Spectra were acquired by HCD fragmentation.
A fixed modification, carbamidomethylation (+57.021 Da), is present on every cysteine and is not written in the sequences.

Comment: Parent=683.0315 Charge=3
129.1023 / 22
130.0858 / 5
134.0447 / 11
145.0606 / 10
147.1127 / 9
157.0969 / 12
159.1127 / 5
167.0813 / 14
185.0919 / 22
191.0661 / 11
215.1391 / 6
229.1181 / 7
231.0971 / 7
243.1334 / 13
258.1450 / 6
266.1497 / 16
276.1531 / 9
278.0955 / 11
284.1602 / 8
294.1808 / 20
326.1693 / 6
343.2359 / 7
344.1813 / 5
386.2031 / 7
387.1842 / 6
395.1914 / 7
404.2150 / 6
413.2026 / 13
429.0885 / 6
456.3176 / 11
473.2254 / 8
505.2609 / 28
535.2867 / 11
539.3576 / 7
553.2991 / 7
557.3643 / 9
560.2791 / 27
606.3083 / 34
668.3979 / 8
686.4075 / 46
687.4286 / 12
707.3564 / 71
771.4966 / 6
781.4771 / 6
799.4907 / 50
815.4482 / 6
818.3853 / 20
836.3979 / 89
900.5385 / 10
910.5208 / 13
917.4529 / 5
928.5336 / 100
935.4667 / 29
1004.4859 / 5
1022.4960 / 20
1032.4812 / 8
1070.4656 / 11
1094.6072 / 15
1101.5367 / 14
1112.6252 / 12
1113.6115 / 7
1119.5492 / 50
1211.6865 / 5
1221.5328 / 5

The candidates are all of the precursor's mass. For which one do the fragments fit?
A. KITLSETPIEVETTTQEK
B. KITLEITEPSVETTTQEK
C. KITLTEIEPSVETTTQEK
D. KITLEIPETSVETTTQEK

Result: C, KITLTEIEPSVETTTQEK.

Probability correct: 99%
Matched peaks: {"928.5336": "b8", "836.3979": "y7", "707.3564": "y6", "799.4907": "b7", "1119.5492": "y10", "686.4075": "b6", "606.3083": "y5", "935.4667": "y8", "505.2609": "y4", "560.2791": "y10^2", "185.0919": "int PS", "129.1023": "y1-H2O", "1022.4960": "y9", "818.3853": "y7-H2O", "266.1497": "int PSV-H2O", "1094.6072": "b10-H2O", "167.0813": "int PS-H2O", "1101.5367": "y10-H2O", "910.5208": "b8-H2O", "413.2026": "int EPSV", "243.1334": "int EI", "1112.6252": "b10", "157.0969": "int PS-CO", "456.3176": "b4", "900.5385": "a8", "276.1531": "y2", "147.1127": "y1", "557.3643": "b5", "668.3979": "b6-H2O", "284.1602": "int PSV", "473.2254": "int TEIE", "229.1181": "int VE", "231.0971": "int TE", "343.2359": "b3", "386.2031": "y3-H2O", "539.3576": "b5-H2O", "387.1842": "y3-NH3", "215.1391": "int IT", "781.4771": "b7-H2O", "404.2150": "y3", "258.1450": "y2-H2O", "771.4966": "a7", "326.1693": "int LTE-H2O", "344.1813": "int LTE", "130.0858": "y1-NH3", "917.4529": "y8-H2O", "1211.6865": "b11", "1004.4859": "y9-H2O"}